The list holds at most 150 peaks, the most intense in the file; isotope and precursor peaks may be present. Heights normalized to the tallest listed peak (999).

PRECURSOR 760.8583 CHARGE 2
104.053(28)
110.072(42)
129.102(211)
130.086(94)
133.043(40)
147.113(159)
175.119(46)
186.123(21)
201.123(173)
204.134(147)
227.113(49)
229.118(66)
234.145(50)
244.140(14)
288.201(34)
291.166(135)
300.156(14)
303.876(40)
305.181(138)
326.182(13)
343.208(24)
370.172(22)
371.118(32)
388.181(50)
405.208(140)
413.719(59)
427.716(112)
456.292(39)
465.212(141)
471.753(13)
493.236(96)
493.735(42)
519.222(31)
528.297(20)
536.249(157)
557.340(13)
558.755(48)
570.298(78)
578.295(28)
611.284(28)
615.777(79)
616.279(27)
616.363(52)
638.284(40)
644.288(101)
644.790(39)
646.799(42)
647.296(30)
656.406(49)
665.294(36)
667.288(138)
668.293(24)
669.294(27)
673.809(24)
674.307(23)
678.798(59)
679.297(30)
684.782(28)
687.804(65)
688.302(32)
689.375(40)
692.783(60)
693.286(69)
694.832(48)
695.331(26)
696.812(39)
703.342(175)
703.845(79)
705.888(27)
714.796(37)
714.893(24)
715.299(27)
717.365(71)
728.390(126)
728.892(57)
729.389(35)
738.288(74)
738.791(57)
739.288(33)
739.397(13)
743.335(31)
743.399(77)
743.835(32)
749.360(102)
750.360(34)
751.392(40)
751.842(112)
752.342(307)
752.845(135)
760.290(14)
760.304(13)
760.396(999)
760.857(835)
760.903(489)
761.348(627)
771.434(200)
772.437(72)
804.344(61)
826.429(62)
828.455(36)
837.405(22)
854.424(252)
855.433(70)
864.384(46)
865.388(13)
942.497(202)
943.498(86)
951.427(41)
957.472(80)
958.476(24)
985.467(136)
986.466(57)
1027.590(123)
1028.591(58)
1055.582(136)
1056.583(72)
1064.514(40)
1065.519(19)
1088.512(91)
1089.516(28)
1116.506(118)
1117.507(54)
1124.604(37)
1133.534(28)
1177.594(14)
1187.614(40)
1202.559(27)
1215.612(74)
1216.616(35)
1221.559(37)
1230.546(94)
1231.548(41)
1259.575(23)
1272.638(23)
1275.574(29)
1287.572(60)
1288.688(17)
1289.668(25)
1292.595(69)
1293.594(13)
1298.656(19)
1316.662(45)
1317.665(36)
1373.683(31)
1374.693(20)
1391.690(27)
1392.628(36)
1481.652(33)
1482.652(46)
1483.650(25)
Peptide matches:
1) DIANRFHMMNGSK [very strong, 99%]
Molecular formula: C63H101N21O19S2 | Calculated monoisotopic mass: 1519.7024 Da | Mass error: -0.2 ppm | Matched intensity: 48% | Bonds covered: 11 of 12 | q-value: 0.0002 | From protein: Isoleucine--tRNA ligase, mitochondrial (IARS2, Q9NSE4) | Residues: 134-146 | Neutral mass: 1519.702 Da
Fragment ions: immonium M (104.053); immonium H (110.072); y(1)-H2O+ (129.102); y(1)-NH3+ (130.086); y(1)+ (147.113); a(2)+ (201.123); b(2)+ (229.118); y(2)+ (234.145); y(3)+ (291.166); b(3)+ (300.156); y(4)-NH3+ (388.181); y(4)+ (405.208); b(7)++ (427.716); b(8)++ (493.236); b(8)++ 13C (493.735); y(5)-NH3+ (519.222); y(5)+ (536.249); b(9)++ (558.755); b(5)+ (570.298); y(10)++ (611.284); b(10)++ (615.777); b(10)++ 13C (616.279); y(11)-NH3++ (638.284); b(11)++ (644.288); b(11)++ 13C (644.790); y(11)++ (646.799); y(11)++ 13C (647.296); y(6)+ (667.288); y(6)+ 13C (668.293); b(12)-H2O++ (678.798); b(12)-H2O++ 13C (679.297); b(12)++ (687.804); b(12)++ 13C (688.302); a(6)+ (689.375); y(12)-NH3++ (694.832); y(12)-NH3++ 13C (695.331); y(12)++ (703.342); y(12)++ 13C (703.845); b(6)+ (717.365); prec-NH3++ (752.342); prec-NH3++ 13C (752.845); prec++ (760.857); y(7)+ (804.344); a(7)+ (826.429); b(7)-NH3+ (837.405); b(7)+ (854.424); b(7)+ 13C (855.433); a(8)+ (957.472); a(8)+ 13C (958.476); b(8)+ (985.467); b(8)+ 13C (986.466); a(9)+ (1088.512); a(9)+ 13C (1089.516); b(9)+ (1116.506); b(9)+ 13C (1117.507); a(10)+ (1202.559); y(10)+ (1221.559); b(10)+ (1230.546); b(10)+ 13C (1231.548); a(11)+ (1259.575); y(11)-NH3+ (1275.574); b(11)+ (1287.572); y(11)+ (1292.595); y(11)+ 13C (1293.594)

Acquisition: This one is from Homo sapiens. Protease for the digest: trypsin. Note that the data were acquired on Q Exactive with HCD fragmentation.